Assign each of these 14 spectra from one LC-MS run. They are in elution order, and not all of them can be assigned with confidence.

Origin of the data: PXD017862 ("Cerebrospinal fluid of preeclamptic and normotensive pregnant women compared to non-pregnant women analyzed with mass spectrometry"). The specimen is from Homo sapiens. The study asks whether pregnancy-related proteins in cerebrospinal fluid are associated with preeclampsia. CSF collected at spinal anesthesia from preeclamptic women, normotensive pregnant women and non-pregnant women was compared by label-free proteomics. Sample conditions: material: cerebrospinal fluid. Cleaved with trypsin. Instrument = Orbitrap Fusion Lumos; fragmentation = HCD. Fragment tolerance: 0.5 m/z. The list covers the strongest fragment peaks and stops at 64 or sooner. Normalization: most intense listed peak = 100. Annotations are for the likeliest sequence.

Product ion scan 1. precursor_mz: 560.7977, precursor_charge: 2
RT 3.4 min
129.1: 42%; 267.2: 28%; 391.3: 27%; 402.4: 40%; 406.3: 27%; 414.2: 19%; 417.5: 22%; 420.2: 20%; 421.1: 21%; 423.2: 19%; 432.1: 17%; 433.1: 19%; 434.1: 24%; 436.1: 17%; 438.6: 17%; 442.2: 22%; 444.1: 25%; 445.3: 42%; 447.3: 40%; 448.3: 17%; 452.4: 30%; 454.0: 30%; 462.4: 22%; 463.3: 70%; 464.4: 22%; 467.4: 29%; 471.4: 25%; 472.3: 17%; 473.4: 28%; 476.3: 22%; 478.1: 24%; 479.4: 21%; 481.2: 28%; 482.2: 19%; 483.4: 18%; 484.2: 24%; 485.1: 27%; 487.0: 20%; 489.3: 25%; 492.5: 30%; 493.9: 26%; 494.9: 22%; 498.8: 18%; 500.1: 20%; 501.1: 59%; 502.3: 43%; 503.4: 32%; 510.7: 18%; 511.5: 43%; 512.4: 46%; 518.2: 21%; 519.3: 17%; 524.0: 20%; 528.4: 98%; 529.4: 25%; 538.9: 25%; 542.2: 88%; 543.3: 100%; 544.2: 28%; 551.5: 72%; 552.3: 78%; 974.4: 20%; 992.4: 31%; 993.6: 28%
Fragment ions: y4 at 434.1, y10 at 992.4, b5 at 501.1, b10 at 974.4, y1-H2O at 129.1, prec-H2O++ at 551.5
Sequence: KGTLTEGGTQ(+0.98)K
Match probability: 35%

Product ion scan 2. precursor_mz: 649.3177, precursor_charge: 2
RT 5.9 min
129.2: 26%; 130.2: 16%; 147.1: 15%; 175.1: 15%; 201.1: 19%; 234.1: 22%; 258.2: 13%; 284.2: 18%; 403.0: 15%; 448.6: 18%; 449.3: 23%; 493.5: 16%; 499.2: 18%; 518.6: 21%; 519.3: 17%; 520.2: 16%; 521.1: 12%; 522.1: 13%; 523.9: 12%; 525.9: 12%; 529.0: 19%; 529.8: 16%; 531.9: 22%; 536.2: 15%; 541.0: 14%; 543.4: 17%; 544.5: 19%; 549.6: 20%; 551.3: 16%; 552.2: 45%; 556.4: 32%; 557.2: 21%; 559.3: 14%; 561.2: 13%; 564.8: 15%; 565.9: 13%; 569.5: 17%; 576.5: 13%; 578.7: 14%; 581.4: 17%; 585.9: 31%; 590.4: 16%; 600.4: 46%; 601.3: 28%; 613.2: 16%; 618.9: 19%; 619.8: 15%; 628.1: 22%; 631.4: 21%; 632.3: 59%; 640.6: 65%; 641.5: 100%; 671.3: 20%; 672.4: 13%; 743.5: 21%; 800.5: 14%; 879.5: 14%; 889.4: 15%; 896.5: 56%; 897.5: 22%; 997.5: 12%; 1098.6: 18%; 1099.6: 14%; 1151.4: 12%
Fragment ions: none made
Sequence: unassigned

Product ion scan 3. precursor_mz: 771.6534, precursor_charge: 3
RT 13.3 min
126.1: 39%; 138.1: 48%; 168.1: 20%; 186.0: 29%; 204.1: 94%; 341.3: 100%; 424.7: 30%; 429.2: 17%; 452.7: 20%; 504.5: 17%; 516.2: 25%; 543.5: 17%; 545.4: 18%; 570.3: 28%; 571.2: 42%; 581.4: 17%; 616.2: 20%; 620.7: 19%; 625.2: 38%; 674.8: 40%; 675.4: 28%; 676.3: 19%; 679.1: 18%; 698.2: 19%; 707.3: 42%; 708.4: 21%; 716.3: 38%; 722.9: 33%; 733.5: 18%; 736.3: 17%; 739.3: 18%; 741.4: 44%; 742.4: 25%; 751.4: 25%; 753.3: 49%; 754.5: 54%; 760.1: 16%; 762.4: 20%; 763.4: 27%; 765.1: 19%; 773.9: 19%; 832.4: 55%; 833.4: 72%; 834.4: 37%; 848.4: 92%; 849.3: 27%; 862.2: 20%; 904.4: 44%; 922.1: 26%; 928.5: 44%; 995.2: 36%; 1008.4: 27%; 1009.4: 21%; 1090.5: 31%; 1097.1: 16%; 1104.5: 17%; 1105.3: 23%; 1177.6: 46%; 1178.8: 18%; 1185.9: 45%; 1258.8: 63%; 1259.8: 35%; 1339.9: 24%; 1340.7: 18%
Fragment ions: y6 at 751.4, y7 at 848.4, y7++ at 424.7, y8 at 1008.4, y12++ at 741.4, b7 at 832.4, b12++ at 733.5, b9++ or b4 at 545.4, y7 isotope at 849.3, y8 isotope at 1009.4
Sequence: RPYQEGTPC(+57.02)SQ(+0.98)C(+57.02)PSGYHC(+57.02)K
Match probability: 20%
Alternatives: RPYQ(+0.98)EGTPC(+57.02)SQC(+57.02)PSGYHC(+57.02)K (prob. 10%)
Same sequence; the site is what is uncertain.

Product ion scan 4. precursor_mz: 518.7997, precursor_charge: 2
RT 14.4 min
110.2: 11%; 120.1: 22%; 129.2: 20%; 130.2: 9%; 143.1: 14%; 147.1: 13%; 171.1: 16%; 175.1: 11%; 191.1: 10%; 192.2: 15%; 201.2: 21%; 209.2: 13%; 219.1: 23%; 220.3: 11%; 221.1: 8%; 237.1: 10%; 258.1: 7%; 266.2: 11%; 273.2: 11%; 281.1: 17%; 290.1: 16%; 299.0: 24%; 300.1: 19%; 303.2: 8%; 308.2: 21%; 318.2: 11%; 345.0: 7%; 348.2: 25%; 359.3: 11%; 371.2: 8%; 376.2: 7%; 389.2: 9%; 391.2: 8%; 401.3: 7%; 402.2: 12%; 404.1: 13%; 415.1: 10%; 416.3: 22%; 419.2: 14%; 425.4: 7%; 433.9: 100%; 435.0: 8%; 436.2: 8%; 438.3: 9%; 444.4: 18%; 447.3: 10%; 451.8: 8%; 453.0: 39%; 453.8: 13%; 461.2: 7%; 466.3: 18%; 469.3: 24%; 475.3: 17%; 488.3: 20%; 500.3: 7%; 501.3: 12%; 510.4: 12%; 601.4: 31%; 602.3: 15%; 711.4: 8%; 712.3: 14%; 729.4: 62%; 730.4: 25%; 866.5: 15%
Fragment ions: y1 at 175.1, y3 at 359.3, y4 at 488.3, y5 at 601.4, y6 at 729.4, y7 at 866.5, y7++ at 433.9, y8++ at 469.3, b2 at 171.1, b3 at 308.2, b4 at 436.2, y6-H2O at 711.4, b3-H2O at 290.1, b4-NH3 at 419.2, a2 at 143.1, imm H at 110.2, y5 isotope at 602.3, y6 isotope at 730.4
Sequence: VAHQLQ(+0.98)ALR
Match probability: 98%
Chemical formula: C45H77N15O13 | Matched intensity: 41% | Bond coverage: 7 of 8 | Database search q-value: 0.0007 | Protein: Chromogranin-A (CHGA, P10645) | Location: 447-455

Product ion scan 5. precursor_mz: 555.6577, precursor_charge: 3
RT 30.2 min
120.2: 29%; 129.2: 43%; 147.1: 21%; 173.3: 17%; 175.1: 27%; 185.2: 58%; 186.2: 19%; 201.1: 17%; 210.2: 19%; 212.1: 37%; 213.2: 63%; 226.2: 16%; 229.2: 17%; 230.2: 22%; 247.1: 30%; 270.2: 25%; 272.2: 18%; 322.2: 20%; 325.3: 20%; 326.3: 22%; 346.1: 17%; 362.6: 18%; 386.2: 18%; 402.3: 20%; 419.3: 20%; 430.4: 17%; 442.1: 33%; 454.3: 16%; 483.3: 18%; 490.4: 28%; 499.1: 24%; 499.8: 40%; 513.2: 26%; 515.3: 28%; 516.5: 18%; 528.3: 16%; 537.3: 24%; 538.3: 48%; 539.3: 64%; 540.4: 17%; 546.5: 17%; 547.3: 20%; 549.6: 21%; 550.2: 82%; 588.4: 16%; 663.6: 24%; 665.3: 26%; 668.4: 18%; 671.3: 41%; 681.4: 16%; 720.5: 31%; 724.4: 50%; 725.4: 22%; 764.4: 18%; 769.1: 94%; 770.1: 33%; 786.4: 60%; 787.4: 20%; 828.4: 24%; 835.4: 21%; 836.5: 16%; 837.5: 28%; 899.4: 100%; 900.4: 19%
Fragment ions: y1 at 175.1, y3 at 402.3, y4 at 539.3, y6 at 724.4, y7 at 837.5, y7++ at 419.3, y11++ at 663.6, y12++ at 720.5, y13++ at 769.1, y13+++ at 513.2, b2 at 226.2, b6 at 681.4, b7 at 828.4, b9++ at 499.8, b3-H2O at 322.2, y2-H2O or y4++ at 270.2, imm F at 120.2, y4 isotope at 540.4, y6 isotope at 725.4
Sequence: KPNLQ(+0.98)VFLGKHNLR
Match probability: 45%
Alternatives: KPN(+0.98)LQVFLGKHNLR (prob. 45%)
Same sequence; the site is what is uncertain.
Protein: Kallikrein-6 (KLK6, Q92876) | Location: 65-78

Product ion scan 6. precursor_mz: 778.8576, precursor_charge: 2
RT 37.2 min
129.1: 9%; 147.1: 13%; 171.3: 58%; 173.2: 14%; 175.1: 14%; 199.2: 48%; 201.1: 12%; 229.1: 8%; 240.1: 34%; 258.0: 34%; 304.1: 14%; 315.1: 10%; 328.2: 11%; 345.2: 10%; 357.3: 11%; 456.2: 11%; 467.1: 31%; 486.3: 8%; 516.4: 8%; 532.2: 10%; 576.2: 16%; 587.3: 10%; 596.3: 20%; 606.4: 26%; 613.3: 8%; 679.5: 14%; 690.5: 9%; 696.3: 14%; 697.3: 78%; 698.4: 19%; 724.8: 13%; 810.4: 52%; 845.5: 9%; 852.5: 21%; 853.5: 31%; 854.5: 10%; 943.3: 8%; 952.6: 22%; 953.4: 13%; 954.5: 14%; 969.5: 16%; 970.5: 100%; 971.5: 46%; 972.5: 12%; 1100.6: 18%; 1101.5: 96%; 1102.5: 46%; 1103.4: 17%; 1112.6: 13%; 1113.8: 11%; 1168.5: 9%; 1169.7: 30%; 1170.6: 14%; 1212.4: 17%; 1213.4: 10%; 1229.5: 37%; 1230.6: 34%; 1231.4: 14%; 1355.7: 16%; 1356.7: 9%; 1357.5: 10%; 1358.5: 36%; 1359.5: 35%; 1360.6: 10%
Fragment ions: y1 at 175.1, y2 at 304.1, y3 at 467.1, y4 at 596.3, y5 at 697.3, y6 at 810.4, y7 at 970.5, y8 at 1101.5, y9 at 1229.5, y10 at 1358.5, b2 at 199.2, b3 at 328.2, b4 at 456.2, b5 at 587.3, y9-H2O++ at 606.4, b8-H2O at 943.3, a2 at 171.3, y5 isotope at 698.4, y7 isotope at 971.5, y8 isotope at 1102.5, y9 isotope at 1230.6, y10 isotope at 1359.5
Sequence: VVEQMC(+57.02)ITQ(+0.98)YER
Match probability: 99%
Chemical formula: C65H105N17O23S2 | Matched intensity: 58% | Bond coverage: 10 of 11 | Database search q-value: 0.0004 | Protein: Major prion protein (PRNP, P04156) | Location: 209-220

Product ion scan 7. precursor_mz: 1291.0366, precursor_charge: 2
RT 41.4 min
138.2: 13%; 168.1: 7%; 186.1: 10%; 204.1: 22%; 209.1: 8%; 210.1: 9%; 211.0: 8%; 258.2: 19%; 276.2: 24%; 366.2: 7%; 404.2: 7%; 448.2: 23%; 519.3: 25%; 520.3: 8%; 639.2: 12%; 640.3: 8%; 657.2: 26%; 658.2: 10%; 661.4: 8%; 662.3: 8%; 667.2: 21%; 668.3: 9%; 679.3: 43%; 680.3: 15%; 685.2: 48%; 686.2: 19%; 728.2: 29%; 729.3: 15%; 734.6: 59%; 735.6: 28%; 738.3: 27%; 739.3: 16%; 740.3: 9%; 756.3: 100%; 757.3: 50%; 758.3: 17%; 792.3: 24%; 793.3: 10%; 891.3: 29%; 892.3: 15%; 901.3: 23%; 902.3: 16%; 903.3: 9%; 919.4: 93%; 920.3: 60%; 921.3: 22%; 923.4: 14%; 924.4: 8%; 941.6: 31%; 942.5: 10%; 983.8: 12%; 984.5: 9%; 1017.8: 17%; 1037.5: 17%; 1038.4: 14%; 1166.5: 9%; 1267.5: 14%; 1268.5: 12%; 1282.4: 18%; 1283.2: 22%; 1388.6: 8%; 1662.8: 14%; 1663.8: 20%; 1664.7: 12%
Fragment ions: y2 at 276.2, y4 at 448.2, y5 at 519.3, y6 at 679.3, y7 at 792.3, y8 at 923.4, y9 at 1037.5, y10 at 1166.5, y11 at 1267.5, y15 at 1662.8, y18++ at 1017.8, b5 at 685.2, b6 at 756.3, b7 at 919.4, y2-H2O at 258.2, y6-H2O at 661.4, b5-H2O at 667.2, b6-H2O at 738.3, b7-H2O at 901.3, a5 at 657.2, a6 at 728.2, a7 at 891.3, prec-H2O++ at 1282.4, y5 isotope at 520.3, b5-H2O isotope at 668.3, y6 isotope at 680.3, b5 isotope at 686.2, b6-H2O isotope at 739.3, b6 isotope at 757.3, y7 isotope at 793.3, b7-H2O isotope at 902.3, b7 isotope at 920.3, y8 isotope at 924.4, y11 isotope at 1268.5
Sequence: EEC(+57.02)EHAYPGQITQ(+0.98)NMLC(+57.02)AGDEK
Match probability: 60%
Alternatives: EEC(+57.02)EHAYPGQITQN(+0.98)MLC(+57.02)AGDEK (prob. 35%)
Same sequence; the site is what is uncertain.
Protein: Kallikrein-6 (KLK6, Q92876) | Location: 166-187

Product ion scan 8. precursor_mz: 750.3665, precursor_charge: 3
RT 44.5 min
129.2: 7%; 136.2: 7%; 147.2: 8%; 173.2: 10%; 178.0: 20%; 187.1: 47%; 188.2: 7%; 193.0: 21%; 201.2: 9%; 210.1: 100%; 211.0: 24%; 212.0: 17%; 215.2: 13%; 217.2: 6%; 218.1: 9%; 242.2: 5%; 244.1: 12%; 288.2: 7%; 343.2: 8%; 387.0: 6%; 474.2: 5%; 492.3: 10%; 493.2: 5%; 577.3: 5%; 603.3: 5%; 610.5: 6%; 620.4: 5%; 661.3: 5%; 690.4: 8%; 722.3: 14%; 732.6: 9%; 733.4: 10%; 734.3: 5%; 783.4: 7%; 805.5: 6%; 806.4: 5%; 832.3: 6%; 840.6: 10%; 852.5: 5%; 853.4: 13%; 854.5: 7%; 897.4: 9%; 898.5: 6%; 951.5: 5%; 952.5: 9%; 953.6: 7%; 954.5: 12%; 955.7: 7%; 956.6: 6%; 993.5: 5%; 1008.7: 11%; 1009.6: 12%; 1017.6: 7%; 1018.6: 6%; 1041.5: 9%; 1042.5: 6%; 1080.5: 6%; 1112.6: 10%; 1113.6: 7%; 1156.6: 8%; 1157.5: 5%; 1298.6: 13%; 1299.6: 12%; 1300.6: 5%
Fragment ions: y1 at 147.2, y2 at 218.1, y5 at 620.4, y6 at 783.4, y7 at 897.4, y8 at 954.5, y9 at 1041.5, y10 at 1156.6, y13++ at 722.3, y15++ at 840.6, y18++ at 1017.6, b2 at 215.2, b3 at 343.2, b7 at 805.5, b14++ at 733.4, y1-H2O at 129.2, y2-NH3 at 201.2, y4-NH3 at 474.2, y5-NH3 at 603.3, y18-H2O++ at 1008.7, a2 at 187.1, imm Y at 136.2, y7 isotope at 898.5, y8 isotope at 955.7, y10 isotope at 1157.5
Sequence: TLQIIHVSEADSGNYQ(+0.98)C(+57.02)IAK at M+1
Match probability: 75%
Alternatives: TLQIIHVSEADSGN(+0.98)YQ(+0.98)C(+57.02)IAK (prob. 10%)
Either deamidation, or the instrument picked a heavier isotope.
Protein: Neuronal cell adhesion molecule (NRCAM, Q92823) | Location: 324-343

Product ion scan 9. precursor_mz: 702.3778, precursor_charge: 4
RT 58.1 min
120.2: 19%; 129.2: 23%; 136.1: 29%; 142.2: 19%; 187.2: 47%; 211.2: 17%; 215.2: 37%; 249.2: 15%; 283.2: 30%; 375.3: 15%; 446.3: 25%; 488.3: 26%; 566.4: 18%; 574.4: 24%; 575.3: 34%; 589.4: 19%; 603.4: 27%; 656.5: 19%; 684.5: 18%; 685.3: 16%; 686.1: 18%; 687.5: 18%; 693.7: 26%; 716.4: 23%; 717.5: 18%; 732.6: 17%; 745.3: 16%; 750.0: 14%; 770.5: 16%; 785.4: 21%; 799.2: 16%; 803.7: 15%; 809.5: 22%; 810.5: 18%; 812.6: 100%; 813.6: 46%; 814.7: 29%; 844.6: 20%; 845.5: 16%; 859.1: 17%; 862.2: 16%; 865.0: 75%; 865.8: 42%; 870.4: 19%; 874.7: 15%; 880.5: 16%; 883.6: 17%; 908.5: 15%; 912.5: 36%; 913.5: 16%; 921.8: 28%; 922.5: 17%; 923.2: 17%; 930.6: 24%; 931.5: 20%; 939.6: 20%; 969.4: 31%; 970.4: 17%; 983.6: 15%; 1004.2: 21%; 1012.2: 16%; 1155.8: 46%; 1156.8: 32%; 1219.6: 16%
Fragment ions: y3 at 375.3, y4 at 488.3, y5 at 603.4, y6 at 716.4, y7 at 844.6, y10 at 1219.6, y14++ at 812.6, y15++ at 862.2, y15+++ at 575.3, y16++ at 912.5, y17++ at 969.4, y20++ at 1155.8, y23+++ at 865.0, b2 at 215.2, b5++ at 249.2, b8 at 870.4, b9 at 983.6, a2 at 187.2, a6 at 566.4, imm Y at 136.1
Sequence: ITPGKPYILTVPGHLDEMQLDIQ(+0.98)AR
Match probability: 95%
Chemical formula: C126H204N32O38S | Matched intensity: 42% | Bond coverage: 12 of 24 | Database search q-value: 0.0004

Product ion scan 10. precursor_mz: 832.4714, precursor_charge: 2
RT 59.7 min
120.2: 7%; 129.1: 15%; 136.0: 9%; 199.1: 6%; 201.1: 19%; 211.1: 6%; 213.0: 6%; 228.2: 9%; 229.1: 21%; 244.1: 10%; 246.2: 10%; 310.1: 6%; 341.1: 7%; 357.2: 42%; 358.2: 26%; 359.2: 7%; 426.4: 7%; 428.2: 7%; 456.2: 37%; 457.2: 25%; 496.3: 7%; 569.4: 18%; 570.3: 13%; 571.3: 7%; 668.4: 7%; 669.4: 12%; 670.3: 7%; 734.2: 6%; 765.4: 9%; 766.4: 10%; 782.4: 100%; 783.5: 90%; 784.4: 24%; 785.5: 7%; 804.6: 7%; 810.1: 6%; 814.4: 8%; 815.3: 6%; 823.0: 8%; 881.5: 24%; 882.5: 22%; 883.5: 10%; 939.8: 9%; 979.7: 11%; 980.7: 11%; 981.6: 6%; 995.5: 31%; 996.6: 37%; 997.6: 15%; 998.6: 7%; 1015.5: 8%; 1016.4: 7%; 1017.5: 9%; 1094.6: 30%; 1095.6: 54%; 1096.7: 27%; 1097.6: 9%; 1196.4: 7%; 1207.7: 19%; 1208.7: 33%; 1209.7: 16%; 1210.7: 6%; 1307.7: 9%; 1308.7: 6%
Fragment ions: y2 at 246.2, y7 at 783.5, y8 at 882.5, y9 at 996.6, y10 at 1095.6, y11 at 1208.7, y12 at 1307.7, b2 at 229.1, b3 at 357.2, b4 at 456.2, b5 at 569.4, b7 at 782.4, b8 at 881.5, y2-H2O at 228.2, y6-NH3 at 669.4, y7-NH3 at 766.4, b2-H2O at 211.1, a2 at 201.1, a4 at 428.2, b7-NH3 or y7-H2O at 765.4, y6-NH3 isotope at 670.3, y7 isotope at 784.4, y8 isotope at 883.5, y9 isotope at 997.6, y10 isotope at 1096.7, y11 isotope at 1209.7, y12 isotope at 1308.7
Sequence: DIQVIVNVPPTIQ(+0.98)AR
Match probability: 90%
Chemical formula: C74H126N20O23 | Matched intensity: 64% | Bond coverage: 8 of 14 | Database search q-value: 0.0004 | Protein: Neural cell adhesion molecule 1 (NCAM1, P13591) | Location: 203-217

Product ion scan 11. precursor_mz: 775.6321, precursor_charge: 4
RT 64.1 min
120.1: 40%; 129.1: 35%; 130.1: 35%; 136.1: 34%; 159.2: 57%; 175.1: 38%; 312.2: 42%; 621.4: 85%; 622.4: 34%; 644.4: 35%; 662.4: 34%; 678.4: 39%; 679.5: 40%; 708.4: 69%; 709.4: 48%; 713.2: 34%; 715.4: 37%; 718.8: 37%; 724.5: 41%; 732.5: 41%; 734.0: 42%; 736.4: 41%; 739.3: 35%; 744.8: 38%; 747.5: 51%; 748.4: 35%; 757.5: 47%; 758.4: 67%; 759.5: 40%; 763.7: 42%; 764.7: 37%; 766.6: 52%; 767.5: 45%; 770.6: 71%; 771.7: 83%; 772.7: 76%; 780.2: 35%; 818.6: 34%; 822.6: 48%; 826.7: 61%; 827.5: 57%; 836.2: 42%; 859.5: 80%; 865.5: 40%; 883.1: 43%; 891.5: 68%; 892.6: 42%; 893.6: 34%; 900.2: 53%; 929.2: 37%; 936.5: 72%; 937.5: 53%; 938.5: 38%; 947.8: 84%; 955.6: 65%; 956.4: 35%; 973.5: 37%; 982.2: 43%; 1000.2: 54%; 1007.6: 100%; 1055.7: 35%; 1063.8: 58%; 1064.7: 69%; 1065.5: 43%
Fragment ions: y1 at 175.1, y2 at 312.2, y5 at 621.4, y6 at 708.4, y8 at 936.5, y13++ at 736.4, y15++ at 836.2, y16++ at 900.2, y18++ at 1007.6, b8 at 973.5, imm F at 120.1, imm W at 159.2, y5 isotope at 622.4, y8 isotope at 937.5
Sequence: LQ(+0.98)ETSNWLLSQQQADGSFQ(+0.98)DLSPVIHR
Match probability: 20%
Alternatives: LQETSNWLLSQQQ(+0.98)ADGSFQ(+0.98)DLSPVIHR (prob. 15%); LQETSNWLLSQQ(+0.98)QADGSFQ(+0.98)DLSPVIHR (prob. 15%); LQETSNWLLSQ(+0.98)QQADGSFQ(+0.98)DLSPVIHR (prob. 10%)
Same sequence; the site is what is uncertain.

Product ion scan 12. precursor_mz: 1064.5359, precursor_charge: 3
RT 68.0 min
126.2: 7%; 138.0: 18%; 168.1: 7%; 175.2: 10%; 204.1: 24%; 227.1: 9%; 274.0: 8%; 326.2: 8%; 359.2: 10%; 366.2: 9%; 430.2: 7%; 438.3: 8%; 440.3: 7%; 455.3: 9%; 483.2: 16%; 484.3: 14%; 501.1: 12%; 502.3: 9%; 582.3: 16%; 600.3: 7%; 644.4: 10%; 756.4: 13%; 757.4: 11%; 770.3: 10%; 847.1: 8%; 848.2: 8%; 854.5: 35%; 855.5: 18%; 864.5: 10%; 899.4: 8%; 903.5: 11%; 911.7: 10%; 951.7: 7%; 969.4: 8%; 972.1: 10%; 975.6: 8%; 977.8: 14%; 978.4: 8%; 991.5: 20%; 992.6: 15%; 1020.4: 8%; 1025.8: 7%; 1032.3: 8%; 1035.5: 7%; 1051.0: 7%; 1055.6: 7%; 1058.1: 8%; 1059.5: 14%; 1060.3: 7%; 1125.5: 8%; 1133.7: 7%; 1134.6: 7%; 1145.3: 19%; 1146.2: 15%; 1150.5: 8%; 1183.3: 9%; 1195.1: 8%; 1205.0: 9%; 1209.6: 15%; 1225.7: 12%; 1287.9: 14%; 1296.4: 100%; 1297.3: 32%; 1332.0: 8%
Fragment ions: y1 at 175.2, y5 at 644.4, y7 at 854.5, y8 at 991.5, y15++ at 911.7, y16++ at 969.4, y19++ at 1133.7, y20++ at 1183.3, y22++ at 1296.4, y22+++ at 864.5, b4 at 359.2, b5 at 430.2, b6 at 501.1, b7 at 600.3, b6-H2O at 483.2, b7-H2O at 582.3, y7 isotope at 855.5, y8 isotope at 992.6
Sequence: GTEAAAVPEVELSDQPEN(+0.98)TFLHPIIQIDR at M+1
Match probability: 55%
Alternatives: GTEAAAVPEVELSDQ(+0.98)PENTFLHPIIQIDR at M+1 (prob. 35%)
Protein: Thyroxine-binding globulin (SERPINA7, P05543) | Location: 361-389

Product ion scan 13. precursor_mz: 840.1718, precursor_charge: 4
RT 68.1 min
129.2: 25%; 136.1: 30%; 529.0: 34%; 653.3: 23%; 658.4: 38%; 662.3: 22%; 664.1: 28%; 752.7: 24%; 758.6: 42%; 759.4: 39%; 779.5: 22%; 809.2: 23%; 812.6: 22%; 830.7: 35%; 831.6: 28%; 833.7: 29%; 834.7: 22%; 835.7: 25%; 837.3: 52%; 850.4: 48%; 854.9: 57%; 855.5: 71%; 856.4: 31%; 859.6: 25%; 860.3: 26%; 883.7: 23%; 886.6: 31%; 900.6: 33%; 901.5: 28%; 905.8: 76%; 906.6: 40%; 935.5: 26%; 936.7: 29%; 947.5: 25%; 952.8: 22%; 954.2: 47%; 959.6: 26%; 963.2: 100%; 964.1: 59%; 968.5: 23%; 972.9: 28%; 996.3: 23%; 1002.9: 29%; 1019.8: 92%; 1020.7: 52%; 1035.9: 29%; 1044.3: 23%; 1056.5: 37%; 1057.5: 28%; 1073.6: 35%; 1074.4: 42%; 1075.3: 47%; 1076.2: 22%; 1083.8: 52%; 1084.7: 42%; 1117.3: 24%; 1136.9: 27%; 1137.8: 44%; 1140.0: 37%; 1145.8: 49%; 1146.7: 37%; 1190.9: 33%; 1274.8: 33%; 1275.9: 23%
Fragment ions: y10++ at 664.1, y14++ at 854.9, y15++ at 905.8, y16++ at 963.2, y17++ at 1019.8, y18++ at 1083.8, y20++ at 1190.9, b7 at 809.2, b20++ at 1074.4, b25+++ at 952.8, b6-H2O at 662.3, prec-H2O++++ at 835.7
Sequence: FTLSC(+57.02)AEPATLQ(+0.98)LDTPVADDRWHMVLLTR
Match probability: 35%

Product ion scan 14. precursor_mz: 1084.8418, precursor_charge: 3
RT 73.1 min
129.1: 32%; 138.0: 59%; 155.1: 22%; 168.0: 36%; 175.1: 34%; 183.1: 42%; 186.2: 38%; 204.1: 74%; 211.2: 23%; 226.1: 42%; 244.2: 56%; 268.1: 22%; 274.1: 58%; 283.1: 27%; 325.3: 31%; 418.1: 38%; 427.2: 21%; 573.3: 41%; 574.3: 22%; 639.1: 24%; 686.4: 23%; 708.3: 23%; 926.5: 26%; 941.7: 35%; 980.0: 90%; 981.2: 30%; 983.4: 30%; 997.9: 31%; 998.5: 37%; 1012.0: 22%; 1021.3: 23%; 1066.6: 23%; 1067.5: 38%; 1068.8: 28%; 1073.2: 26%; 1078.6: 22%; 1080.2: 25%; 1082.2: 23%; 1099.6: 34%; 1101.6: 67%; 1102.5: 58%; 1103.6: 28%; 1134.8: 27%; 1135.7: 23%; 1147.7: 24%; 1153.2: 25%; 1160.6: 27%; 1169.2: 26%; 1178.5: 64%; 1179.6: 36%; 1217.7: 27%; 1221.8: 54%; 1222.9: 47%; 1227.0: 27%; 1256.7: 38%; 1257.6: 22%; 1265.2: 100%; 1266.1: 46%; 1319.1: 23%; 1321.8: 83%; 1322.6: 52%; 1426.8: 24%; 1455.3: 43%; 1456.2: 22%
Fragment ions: y1 at 175.1, y3 at 427.2, y10 at 1217.7, y15++ at 941.7, y16++ at 998.5, y18++ at 1099.6, y19++ at 1134.8, y20++ at 1178.5, b3 at 244.2, b23++ at 1153.2, b3-H2O at 226.1, a2 at 129.1
Sequence: GVSVGPILSSSASDIFC(+57.02)DNEN(+0.98)GPNFLFHN(+0.98)R
Match probability: 35%
Alternatives: GVSVGPILSSSASDIFC(+57.02)DNEN(+0.98)GPN(+0.98)FLFHNR (prob. 20%); GVSVGPILSSSASDIFC(+57.02)DNEN(+0.98)GPNFLFHNR at M+1 (prob. 20%); GVSVGPILSSSASDIFC(+57.02)DN(+0.98)EN(+0.98)GPNFLFHNR (prob. 5%)